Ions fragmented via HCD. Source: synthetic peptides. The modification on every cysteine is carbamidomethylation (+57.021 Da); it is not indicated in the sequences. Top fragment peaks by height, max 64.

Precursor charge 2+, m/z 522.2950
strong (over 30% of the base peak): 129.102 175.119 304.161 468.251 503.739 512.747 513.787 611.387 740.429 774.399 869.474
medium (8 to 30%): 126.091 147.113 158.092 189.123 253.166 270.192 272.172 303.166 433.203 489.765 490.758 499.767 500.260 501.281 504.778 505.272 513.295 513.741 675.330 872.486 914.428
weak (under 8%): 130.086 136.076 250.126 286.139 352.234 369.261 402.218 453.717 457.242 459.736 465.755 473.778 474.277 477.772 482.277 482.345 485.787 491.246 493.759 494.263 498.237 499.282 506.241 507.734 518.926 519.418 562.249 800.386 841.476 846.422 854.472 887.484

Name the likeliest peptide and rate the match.
LRVLEEER - 99%

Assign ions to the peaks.
158.09 = y(1)-NH3, 175.12 = y(1), 253.17 = b(2)-NH3, 270.19 = b(2), 304.16 = y(2), 352.23 = b(3)-NH3, 369.26 = b(3), 433.20 = y(3), 457.24 = y(7)-NH3++, 465.76 = y(7)++, 482.35 = b(4), 513.30 = p-H2O++, 513.79 = p-NH3++, 562.25 = y(4), 611.39 = b(5), 675.33 = y(5), 740.43 = b(6), 774.40 = y(6), 841.48 = a(7), 869.47 = b(7)

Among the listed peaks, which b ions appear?
b2, b3, b4, b5, b6 and b7.

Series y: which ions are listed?
y1, y2, y3, y4, y5, y6 and y7.